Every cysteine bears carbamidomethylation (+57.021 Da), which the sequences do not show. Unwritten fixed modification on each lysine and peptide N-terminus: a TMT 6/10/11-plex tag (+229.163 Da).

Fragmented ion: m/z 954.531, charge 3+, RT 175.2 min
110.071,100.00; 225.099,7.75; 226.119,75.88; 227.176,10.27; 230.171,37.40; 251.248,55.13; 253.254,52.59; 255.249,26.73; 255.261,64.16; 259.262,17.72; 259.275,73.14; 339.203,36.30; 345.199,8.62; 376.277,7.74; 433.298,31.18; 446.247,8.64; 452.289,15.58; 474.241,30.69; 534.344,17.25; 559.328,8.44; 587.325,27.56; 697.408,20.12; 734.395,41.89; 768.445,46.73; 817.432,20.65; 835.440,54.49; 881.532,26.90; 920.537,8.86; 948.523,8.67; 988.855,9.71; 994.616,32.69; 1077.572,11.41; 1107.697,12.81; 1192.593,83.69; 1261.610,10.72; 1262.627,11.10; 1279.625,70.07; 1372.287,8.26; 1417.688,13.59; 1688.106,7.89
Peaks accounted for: 110.071: H immonium, 225.099: int SH, 226.119: int PQ, 227.176: int II, 230.171: cleaved tag, 339.203: int PQI, 345.199: b1, 376.277: y1, 433.298: y2, 446.247: a2, 452.289: int PQII, 474.241: b2, 534.344: y3, 559.328: a3, 587.325: b3, 697.408: y4, 734.395: b4, 768.445: y5, 817.432: b5-18, 835.440: b5, 881.532: y6, 948.523: b6, 994.616: y7, 1077.572: b7, 1107.697: y8, 1192.593: b8, 1261.610: b9-18, 1279.625: b9
Peptide: DELFTIEDSHPQIILIAYTGK
Certainty: high
Theoretical neutral mass: 2860.5628 Da; Intensity explained: 71%; Order taken from the database: H10-I13

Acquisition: This one is from Mytilus galloprovincialis. Recorded for this sample: run type: fraction series; material: hemocytes; tmt mix: 5 control and 5 Vibrio splendidus infected pools; fraction: high pH fraction 6. Peptides were generated by digestion with trypsin. Instrument used: LTQ Orbitrap Elite.